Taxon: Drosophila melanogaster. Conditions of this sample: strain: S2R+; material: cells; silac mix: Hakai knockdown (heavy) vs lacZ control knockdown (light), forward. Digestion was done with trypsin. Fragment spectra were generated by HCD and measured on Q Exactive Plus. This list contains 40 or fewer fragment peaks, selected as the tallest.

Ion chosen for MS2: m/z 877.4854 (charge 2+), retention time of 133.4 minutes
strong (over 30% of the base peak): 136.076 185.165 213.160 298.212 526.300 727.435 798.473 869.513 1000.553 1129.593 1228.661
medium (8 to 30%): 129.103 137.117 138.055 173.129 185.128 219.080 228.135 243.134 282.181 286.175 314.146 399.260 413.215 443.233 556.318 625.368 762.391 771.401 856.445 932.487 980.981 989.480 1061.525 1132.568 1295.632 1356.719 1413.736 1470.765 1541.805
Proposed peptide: LVAGGGAVEMAASQLLTR(+10.01)
ID confidence: almost certain, 99%
Chemical formula: C68[13C]6H130N18[15N]4O24S; Share of listed intensity explained: 59%; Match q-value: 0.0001
Marked peaks:
185.13,y1+
185.17,a2+
213.16,b2+
228.14,int VAG
286.18,y2+
399.26,y3+
526.30,b7+
625.37,b8+
727.44,y6+
771.40,y16++
798.47,y7+
869.51,y8+
1000.55,y9+
1129.59,y10+
1228.66,y11+
1356.72,y13+
1413.74,y14+
1470.77,y15+
1541.81,y16+